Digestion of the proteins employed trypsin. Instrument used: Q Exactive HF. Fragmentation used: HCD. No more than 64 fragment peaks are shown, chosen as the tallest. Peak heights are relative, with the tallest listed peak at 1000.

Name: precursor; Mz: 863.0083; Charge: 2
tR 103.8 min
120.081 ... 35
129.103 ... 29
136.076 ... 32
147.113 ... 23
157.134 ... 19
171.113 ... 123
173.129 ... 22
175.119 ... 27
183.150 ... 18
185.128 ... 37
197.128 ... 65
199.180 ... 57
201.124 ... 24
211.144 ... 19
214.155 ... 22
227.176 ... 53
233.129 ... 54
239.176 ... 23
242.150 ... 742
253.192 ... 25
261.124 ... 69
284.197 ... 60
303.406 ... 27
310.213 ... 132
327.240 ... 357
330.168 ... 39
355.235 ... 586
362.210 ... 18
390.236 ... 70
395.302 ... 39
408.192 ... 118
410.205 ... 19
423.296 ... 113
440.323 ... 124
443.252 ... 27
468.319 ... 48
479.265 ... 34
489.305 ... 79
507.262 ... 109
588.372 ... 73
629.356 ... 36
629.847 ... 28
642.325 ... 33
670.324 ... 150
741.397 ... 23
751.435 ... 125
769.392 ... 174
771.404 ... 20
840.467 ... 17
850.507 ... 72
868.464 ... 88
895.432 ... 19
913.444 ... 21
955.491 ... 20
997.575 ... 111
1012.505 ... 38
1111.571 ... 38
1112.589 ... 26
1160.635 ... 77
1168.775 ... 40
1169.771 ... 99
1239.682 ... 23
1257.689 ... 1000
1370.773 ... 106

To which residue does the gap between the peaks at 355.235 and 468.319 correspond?
The spacing comes out at 113.084. That corresponds to leucine or isoleucine (L/I), residue mass 113.084.

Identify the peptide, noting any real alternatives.
1) IGALLPYFVYVVSGVK (near certain, 99%)

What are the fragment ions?
120.081 → imm F
129.103 → y1-18
136.076 → imm Y
147.113 → y1
157.134 → internal AL-28
171.113 → b2
183.150 → internal LP-28
185.128 → internal AL
199.180 → internal LL-28
211.144 → internal LP
214.155 → a3
227.176 → internal LL
233.129 → internal PY-28
242.150 → b3
261.124 → internal PY
327.240 → a4
355.235 → b4
362.210 → internal VYV
390.236 → y4
408.192 → internal PYF
410.205 → internal YFV
440.323 → a5
468.319 → b5
489.305 → y5
507.262 → internal PYFV
588.372 → y6
670.324 → internal PYFVY
751.435 → y7
769.392 → internal PYFVYV
850.507 → y8
997.575 → y9
1160.635 → y10
1239.682 → y11-18
1257.689 → y11
1370.773 → y12

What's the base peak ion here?
The ion observed at m/z 1257.689 is y11. It represents the last 11 residues (PYFVYVVSGVK), charge 1+.

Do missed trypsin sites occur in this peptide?
Missed sites: 0.